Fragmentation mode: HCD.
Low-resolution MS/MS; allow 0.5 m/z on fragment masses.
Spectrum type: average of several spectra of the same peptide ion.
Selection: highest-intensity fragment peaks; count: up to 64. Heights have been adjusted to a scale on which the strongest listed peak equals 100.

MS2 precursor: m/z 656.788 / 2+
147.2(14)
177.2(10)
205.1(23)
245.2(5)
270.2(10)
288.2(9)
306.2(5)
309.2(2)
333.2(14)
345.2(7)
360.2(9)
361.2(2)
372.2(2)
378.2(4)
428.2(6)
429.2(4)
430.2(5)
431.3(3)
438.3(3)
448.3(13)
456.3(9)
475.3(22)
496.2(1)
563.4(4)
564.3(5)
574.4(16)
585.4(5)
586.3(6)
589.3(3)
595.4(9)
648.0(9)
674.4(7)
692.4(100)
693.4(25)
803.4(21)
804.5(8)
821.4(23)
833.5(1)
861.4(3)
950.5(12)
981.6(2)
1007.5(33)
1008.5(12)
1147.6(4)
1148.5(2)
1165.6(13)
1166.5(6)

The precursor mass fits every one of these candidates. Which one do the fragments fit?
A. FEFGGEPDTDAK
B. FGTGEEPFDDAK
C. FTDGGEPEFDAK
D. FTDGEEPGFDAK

Candidate B: FGTGEEPFDDAK.

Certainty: confident
Marked peaks: 147.2: y1, 177.2: a2, 205.1: b2, 288.2: b3-H2O, 306.2: b3, 333.2: y3, 345.2: b4-H2O, 430.2: y4-H2O, 448.3: y4, 475.3: b5-NH3, 574.4: y11-H2O 2+, 595.4: y5, 648.0: p-H2O 2+, 674.4: y6-H2O, 692.4: y6, 693.4: y6 isotope, 803.4: y7-H2O, 821.4: y7, 950.5: y8, 1007.5: y9, 1008.5: y9 isotope, 1147.6: y11-H2O, 1165.6: y11, 1166.5: b11